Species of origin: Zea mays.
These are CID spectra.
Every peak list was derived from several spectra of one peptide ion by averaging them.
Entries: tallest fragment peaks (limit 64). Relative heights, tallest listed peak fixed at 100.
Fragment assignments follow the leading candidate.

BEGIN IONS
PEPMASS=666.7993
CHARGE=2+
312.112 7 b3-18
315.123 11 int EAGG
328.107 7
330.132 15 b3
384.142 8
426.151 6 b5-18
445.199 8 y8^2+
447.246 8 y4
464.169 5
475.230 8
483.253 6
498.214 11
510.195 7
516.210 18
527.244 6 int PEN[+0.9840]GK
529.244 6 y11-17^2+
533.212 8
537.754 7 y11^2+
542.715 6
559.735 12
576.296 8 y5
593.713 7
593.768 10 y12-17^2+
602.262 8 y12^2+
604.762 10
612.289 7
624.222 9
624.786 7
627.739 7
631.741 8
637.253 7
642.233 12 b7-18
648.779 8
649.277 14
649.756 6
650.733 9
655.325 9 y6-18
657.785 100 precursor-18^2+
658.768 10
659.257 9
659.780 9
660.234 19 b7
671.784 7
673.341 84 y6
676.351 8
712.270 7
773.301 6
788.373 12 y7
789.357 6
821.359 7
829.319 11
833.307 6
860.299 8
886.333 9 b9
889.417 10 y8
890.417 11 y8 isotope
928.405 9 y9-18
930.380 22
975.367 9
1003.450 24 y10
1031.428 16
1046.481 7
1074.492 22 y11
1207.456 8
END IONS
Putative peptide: EEAGGTDPEN[+0.9840]GKK (99%)
Mods: deamidation on N10; Chemical formula: C53H85N15O25; Calculated monoisotopic mass: 1331.5841 Da; Backbone bonds with an ion: 8 of 12